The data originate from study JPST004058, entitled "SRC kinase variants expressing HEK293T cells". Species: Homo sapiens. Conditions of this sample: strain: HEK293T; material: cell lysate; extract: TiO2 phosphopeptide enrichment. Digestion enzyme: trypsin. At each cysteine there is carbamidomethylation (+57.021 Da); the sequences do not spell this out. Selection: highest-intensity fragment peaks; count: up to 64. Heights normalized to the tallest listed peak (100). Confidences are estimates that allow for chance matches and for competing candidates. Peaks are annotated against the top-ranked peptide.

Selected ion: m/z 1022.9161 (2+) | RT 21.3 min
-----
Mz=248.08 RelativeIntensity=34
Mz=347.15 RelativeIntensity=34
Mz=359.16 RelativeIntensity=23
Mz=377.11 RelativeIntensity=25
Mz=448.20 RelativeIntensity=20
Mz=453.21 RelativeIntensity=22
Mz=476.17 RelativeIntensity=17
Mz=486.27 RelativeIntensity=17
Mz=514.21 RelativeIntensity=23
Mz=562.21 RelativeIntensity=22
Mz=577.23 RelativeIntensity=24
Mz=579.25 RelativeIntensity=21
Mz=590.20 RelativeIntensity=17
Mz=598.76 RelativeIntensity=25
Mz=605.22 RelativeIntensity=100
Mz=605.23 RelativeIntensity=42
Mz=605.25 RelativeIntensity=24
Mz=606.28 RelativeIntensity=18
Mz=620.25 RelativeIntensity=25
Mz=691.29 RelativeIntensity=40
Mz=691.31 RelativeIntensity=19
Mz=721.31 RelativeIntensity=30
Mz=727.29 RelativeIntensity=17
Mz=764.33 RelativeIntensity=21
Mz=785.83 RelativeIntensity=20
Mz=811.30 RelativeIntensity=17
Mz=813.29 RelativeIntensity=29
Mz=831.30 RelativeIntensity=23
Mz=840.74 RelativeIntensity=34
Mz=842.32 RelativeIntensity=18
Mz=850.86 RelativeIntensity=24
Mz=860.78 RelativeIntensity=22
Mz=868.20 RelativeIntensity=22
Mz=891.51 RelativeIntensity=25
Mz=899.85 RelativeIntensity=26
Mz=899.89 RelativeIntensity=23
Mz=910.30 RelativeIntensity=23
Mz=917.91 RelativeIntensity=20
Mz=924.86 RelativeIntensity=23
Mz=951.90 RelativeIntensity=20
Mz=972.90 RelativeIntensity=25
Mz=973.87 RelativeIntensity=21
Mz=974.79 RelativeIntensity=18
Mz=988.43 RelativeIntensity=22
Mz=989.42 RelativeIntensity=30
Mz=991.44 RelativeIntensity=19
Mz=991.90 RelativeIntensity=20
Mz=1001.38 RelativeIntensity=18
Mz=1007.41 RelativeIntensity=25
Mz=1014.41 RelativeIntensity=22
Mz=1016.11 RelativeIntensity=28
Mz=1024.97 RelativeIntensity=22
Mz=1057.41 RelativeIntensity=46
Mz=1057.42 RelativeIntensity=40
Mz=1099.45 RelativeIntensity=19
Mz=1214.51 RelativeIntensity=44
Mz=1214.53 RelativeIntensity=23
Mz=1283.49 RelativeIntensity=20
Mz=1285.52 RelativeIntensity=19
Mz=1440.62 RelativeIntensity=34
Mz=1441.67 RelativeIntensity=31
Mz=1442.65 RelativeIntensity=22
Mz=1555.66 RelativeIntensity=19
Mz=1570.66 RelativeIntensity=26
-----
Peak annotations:
m/z 620.25: y6
m/z 691.29: y7
m/z 988.43: y10
m/z 1214.51: y12
m/z 1440.62: y14
m/z 347.15: b3
m/z 476.17: b4
m/z 605.22: b5
m/z 1057.42: b9
m/z 1283.49: b11
m/z 1099.45: y11-18
m/z 598.76: y12-18^2
m/z 577.23: a5
m/z 1014.41: precursor-17^2
What it could be:
1. SCVEEPEPEPEAAEGDGDK 90%
Calculated monoisotopic mass: 2043.8215 Da; Precursor error: -1.9 ppm; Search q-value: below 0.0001; Species: Homo sapiens; Observed mass: 2043.818 Da